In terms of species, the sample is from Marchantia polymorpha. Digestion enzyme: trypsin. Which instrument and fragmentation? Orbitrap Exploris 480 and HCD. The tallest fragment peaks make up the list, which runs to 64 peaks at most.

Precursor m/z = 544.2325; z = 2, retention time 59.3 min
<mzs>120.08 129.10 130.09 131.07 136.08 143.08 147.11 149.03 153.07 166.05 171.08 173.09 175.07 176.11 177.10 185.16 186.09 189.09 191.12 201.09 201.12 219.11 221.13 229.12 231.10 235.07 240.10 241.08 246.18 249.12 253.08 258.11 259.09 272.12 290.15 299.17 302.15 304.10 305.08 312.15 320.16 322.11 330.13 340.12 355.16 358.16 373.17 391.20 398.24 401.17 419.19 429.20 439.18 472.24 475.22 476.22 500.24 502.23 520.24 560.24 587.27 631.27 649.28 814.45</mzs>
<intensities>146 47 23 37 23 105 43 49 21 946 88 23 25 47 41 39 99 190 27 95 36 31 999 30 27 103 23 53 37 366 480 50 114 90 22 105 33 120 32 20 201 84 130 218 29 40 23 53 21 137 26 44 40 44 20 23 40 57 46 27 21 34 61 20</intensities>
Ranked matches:
- TFAAEEVSSM(+15.99)	confident, 99%
PTMs: oxidation on M10; Formula: C45H70N10O19S; Theoretical neutral mass: 1086.4539 Da; Intensity explained: 81%; Bonds covered: 8 of 9; Protein: Uncharacterized protein (AXG93_3506s1130, A0A176VKF2); Protein positions: 117-126; Precursor neutral mass: 1086.450 Da; Termini: one end was not made by the enzyme
Labelled peaks: y1 = 166.05; y2 = 253.08; y3 = 340.12; y4 = 439.18; b2 = 249.12; b3 = 320.16; b4 = 391.20; b5 = 520.24; b6 = 649.28; y2-CH4SO = 189.09; y2-H2O = 235.07; y3-H2O = 322.11; b3-H2O = 302.15; b5-H2O = 502.23; b6-H2O = 631.27; a2 = 221.13; internal-AA = 143.08; internal-AE-CO = 173.09; internal-SS = 175.07; internal-FA-CO = 191.12; internal-AE = 201.09; internal-EV-CO = 201.12; internal-FA = 219.11; internal-EV = 229.12; internal-EE-CO = 231.10; internal-EE-H2O = 241.08; internal-EE = 259.09; internal-AAE = 272.12; internal-FAA = 290.15; internal-AEE = 330.13; internal-EEV = 358.16; internal-AAEE = 401.17; internal-FAAE = 419.19; internal-AEEV = 429.20; imm(F) = 120.08